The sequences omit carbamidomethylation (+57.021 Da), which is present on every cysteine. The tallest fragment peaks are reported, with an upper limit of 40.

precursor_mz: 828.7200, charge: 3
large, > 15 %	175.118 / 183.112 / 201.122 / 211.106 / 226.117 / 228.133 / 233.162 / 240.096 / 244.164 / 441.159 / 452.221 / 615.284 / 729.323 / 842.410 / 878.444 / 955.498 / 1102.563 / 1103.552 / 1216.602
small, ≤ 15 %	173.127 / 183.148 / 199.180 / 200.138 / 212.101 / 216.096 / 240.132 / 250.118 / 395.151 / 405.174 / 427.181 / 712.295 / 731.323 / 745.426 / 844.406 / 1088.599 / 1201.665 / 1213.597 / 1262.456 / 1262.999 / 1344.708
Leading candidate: EVDDFFEQEKNFLINYYNR isolated at M+1
Assignment confidence: very likely
Alternatives: EVDDFFEQ(deam)EKNFLINYYNR - long shot
Either deamidation, or the instrument picked a heavier isotope.
Modifications: none | Explained intensity: 60% | Protein match: Sorting nexin-5 (SNX5, Q9Y5X3) | Organism: Homo sapiens | Precursor neutral mass: 2483.138 Da (M+1 peak) | Stretches of unproven order: E1-E9, Y17-N18
Ion assignments (first sequence): y1 at 175.118, internal IN-CO at 200.138, a2 at 201.122, b2-H2O at 211.106, internal IN at 228.133, internal FEQ at 405.174, b4-H2O at 441.159, y3 at 452.221, y4 at 615.284, y5-NH3 at 712.295, y5 at 729.323, y6 at 842.410, y7 at 955.498, y8 at 1102.563, y9 at 1216.602, y10 at 1344.708

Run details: Organism of origin: Homo sapiens. Sample conditions: material: lymph node metastasis tissue; clinical group: metastatic melanoma; extract: tryptic peptides, SCX fractionated; method: nano-LC C18, Q Exactive top10 DDA; fraction: SCX fraction 500 mM KCl. Digestion enzyme: trypsin. How were the ions fragmented? By HCD.